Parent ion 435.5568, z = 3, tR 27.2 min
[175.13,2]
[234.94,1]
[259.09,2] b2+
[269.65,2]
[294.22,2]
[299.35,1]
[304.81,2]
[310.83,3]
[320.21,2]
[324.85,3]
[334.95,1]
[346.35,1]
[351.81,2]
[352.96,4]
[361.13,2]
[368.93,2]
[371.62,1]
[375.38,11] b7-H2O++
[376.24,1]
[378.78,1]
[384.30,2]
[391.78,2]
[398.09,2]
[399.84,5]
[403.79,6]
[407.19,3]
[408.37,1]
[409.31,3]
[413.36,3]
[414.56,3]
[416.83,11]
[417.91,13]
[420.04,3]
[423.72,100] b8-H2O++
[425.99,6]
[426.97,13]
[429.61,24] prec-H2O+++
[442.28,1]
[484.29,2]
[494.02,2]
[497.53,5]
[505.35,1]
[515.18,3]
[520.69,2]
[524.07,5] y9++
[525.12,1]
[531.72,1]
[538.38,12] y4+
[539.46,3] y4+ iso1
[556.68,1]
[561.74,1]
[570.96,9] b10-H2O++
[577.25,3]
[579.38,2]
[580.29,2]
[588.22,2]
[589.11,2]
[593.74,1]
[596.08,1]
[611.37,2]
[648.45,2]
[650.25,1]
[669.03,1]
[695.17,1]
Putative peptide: EEGGRHTPFFK
Confidence: good, 95%
Modifications: none | Chemical formula: C59H85N17O17 | Error: +13.5 ppm | Bond coverage: 2 of 10 | Observed mass: 1303.649 Da | Stretches of unproven order: G3-T7, P8-K11

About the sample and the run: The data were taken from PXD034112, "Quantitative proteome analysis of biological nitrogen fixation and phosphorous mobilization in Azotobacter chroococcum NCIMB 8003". Recorded for this sample: organism: Azotobacter chroococcum; strain: NCIMB 8003; material: cells. The proteins underwent trypsin digestion. The measurements used Orbitrap Fusion as the mass spectrometer and CID for fragmentation. Fragment tolerance: 0.5 m/z.